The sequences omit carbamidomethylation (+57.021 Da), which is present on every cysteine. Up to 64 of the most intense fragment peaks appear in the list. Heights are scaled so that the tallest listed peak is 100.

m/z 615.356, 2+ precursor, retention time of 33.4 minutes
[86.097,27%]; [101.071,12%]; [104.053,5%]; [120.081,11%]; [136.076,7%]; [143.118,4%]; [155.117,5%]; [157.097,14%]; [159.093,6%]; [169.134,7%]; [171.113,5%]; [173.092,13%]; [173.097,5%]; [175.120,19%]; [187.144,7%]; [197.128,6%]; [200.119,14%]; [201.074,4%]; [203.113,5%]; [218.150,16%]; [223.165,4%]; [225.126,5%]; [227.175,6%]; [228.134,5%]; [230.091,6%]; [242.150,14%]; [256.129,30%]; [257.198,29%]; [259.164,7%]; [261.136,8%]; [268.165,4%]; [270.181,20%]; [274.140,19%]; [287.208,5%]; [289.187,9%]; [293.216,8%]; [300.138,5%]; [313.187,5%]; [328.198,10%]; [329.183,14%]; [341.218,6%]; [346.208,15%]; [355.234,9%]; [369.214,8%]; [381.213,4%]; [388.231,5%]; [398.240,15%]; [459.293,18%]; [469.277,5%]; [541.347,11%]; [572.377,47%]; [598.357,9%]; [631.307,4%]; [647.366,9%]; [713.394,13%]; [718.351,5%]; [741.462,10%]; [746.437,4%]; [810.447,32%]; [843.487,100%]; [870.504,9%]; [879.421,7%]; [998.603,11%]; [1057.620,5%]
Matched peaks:
* 175.120 = y1+
* 647.366 = y5+
* 746.437 = y6+
* 843.487 = y7+
* 1057.620 = y9+
* 173.092 = b2+
* 274.140 = b3+
* 256.129 = b3-H2O+
* 369.214 = b4-H2O+
* 268.165 = int PVA
* 86.097 = immonium L/I
Call: TATIPVALCKR (secure)
Modifications: only the fixed ones
Formula: C53H96N16O15S
Theoretical neutral mass: 1228.6962 Da
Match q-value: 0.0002
Protein: 60S ribosomal protein L18a (LOC112273691, A0A2K1IVA2)
Location: 127-137
Observed mass: 1228.697 Da
Order not shown by the fragments: T1-A2, A7-K10

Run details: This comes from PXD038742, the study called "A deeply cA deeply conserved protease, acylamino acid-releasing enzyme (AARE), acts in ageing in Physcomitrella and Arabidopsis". The sample: organism: Physcomitrella patens. Cleavage enzyme: trypsin. The instrument in this experiment was Q Exactive.